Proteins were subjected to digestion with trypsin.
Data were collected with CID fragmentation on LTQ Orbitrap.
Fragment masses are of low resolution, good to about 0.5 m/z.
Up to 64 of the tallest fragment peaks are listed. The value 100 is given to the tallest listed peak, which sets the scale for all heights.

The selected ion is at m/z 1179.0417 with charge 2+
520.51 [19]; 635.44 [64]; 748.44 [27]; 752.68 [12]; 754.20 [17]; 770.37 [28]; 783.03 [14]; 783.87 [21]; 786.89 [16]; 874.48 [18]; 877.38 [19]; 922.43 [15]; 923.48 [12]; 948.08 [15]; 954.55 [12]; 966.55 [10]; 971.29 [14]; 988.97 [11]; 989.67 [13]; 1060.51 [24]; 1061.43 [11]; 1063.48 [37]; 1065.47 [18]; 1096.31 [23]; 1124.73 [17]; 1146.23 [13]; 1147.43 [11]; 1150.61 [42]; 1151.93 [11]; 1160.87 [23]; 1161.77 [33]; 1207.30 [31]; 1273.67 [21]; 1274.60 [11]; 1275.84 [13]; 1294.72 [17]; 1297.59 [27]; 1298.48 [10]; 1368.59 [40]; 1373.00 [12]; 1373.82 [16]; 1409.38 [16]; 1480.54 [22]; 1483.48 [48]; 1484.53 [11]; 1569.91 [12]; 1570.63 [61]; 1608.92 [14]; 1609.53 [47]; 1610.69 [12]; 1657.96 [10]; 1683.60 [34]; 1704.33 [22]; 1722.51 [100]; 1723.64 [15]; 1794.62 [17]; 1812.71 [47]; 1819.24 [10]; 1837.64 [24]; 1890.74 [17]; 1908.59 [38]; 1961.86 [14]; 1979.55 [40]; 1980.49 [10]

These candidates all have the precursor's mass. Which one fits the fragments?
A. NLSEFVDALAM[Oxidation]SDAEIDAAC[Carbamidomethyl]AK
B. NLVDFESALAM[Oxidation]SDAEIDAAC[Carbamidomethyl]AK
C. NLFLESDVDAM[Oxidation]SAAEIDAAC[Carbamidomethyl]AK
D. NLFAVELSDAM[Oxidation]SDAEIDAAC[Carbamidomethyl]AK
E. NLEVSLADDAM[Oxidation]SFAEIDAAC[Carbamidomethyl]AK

The answer is NLFAVELSDAM[Oxidation]SDAEIDAAC[Carbamidomethyl]AK, option D. Count of matched b and y ions: 21 for A, 21 for B, 13 for C, 26 for D and 13 for E.

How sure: 0.99
Marked peaks:
635.44 y6
748.44 y7
877.38 y8
1063.48 y10
1150.61 y11
1297.59 y12
1368.59 y13
1483.48 y14
1570.63 y15
1683.60 y16
1812.71 y17
1065.47 y20^2+
874.48 b8
1060.51 b10
1207.30 b11
1294.72 b12
1409.38 b13
1480.54 b14
1609.53 b15
1722.51 b16
1837.64 b17
1908.59 b18
1979.55 b19
1794.62 y17-H2O
770.37 b7-NH3
971.29 b9-H2O
1890.74 b18-H2O
1961.86 b19-H2O
1061.43 b10 13C
1298.48 y12 13C
1484.53 y14 13C
1610.69 b15 13C
1723.64 b16 13C
1980.49 b19 13C